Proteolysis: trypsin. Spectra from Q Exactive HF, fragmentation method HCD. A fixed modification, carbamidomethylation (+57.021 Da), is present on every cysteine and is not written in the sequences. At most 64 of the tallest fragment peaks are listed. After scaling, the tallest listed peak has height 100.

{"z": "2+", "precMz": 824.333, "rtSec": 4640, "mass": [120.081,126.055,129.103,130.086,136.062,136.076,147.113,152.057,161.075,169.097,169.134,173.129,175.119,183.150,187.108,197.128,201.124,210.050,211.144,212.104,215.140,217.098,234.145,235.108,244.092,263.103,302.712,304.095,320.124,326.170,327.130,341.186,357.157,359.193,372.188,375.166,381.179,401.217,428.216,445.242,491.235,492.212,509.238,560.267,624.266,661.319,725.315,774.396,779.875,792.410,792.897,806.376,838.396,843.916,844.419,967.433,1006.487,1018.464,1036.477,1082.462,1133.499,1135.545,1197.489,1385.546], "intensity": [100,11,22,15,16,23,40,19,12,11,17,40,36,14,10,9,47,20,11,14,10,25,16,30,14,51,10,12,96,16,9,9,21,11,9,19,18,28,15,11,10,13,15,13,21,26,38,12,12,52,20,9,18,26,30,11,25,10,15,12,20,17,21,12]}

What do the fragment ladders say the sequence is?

With m/z 824.333 and charge 2+, the precursor has a neutral mass of 1646.651 Da.

We read the y series from the C-terminus, starting from water plus a proton (19.018):
y1 147.113: +128.095 = K
y2 234.145: +87.032 = S
y3 381.179: +147.034 = M(+15.99)
y4 509.238: +128.059 = Q
y5 624.266: +115.028 = D
y6 725.315: +101.049 = T
y7 838.396: +113.081 = L/I
y8 967.433: +129.037 = E
y9 1082.462: +115.029 = D
y10 1197.489: +115.027 = D
y12 1385.546: +188.057 = a gap that could be G + M
Beyond the last y ion, up to the whole peptide (MH+): 262.11 = a gap that could be D + F, or V + Y

b series, reading in from the N-terminus, initial value a proton (1.007):
b2 263.103: +262.096 = a gap that could be D + F, or M + M
b3 320.124: +57.021 = G

Given the precursor mass, the b ion at 320.124 and the y ion at 1197.489 break bonds that are 131.05 apart: M

What the steps support is (262.096 Da)GMDDELTDQM[Oxidation]SK; they leave the rest open. L is written for L/I.

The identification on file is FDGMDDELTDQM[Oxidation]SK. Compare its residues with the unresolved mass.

262.096: FD, 262.095 by calculation
Total: 1646.644 Da calculated, 1646.651 Da from the precursor.

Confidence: 99%
Peak annotations:
imm F 120.081
b3 320.124
b2 263.103
y1 147.113
y6 725.315
a2 235.108
y1-H2O 129.103
y5 624.266
y10 1197.489
y10-CH4SO 1133.499
y3 381.179
y7 838.396
y2 234.145
y4 509.238
y1-NH3 130.086
y4-NH3 492.212
y5-CH4SO 560.267
int DGM 304.095
y7-CH4SO 774.396
y9 1082.462
y12 1385.546
y8 967.433
y4-CH4SO 445.242
y4-H2O 491.235
y9-CH4SO 1018.464